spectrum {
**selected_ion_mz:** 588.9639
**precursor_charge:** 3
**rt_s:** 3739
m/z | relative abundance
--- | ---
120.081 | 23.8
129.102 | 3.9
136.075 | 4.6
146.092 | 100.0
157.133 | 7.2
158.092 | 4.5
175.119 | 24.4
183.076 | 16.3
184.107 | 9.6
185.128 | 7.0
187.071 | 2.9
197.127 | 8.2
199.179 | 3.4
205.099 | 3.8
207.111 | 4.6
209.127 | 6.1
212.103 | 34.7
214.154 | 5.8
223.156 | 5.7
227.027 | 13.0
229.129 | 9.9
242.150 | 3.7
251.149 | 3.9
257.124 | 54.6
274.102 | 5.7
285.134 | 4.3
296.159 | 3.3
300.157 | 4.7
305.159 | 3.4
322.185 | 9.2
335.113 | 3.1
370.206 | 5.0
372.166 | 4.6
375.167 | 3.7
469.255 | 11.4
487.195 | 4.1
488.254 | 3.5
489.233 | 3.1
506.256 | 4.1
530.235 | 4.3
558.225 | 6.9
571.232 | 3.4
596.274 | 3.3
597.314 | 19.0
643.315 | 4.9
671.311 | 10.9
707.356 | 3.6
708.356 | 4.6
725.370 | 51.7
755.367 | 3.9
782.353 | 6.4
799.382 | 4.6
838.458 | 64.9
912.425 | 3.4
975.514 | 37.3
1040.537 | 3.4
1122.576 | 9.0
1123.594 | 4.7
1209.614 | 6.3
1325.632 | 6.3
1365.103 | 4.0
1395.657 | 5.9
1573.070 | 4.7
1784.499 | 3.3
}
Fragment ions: 120.081 [imm. F], 157.133 [internal LA-CO], 158.092 [y(1)-NH3], 175.119 [y(1)], 185.128 [internal LA], 187.071 [internal AD], 214.154 [internal QL-CO], 223.156 [internal HL-CO], 229.129 [a(2)], 242.150 [internal QL], 251.149 [internal HL], 257.124 [b(2)], 274.102 [internal ADS], 285.134 [internal FH], 300.157 [internal LAD], 305.159 [y(2)-NH3], 322.185 [y(2)], 370.206 [b(3)], 372.166 [internal SFH], 469.255 [y(3)], 487.195 [internal DSFH], 488.254 [y(7)^2+], 597.314 [y(4)], 643.315 [b(6)], 708.356 [y(5)-NH3], 725.370 [y(5)], 838.458 [y(6)], 975.514 [y(7)], 1122.576 [y(8)], 1209.614 [y(9)], 1395.657 [y(11)]
Match: [+57.0215]-AQLADSFHLQQFFR [75%]
Precursor neutral mass: 1763.870 Da

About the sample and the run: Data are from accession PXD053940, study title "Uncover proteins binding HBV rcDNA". Material from Homo sapiens was analysed. Experimental condition: strain: HepG2-NTCP-K7; material: cell extract; time: 5 min; extract: streptavidin bead pull-down, urea elution. Digestion of the proteins employed trypsin. Instrument and fragmentation method: Orbitrap Exploris 480, HCD.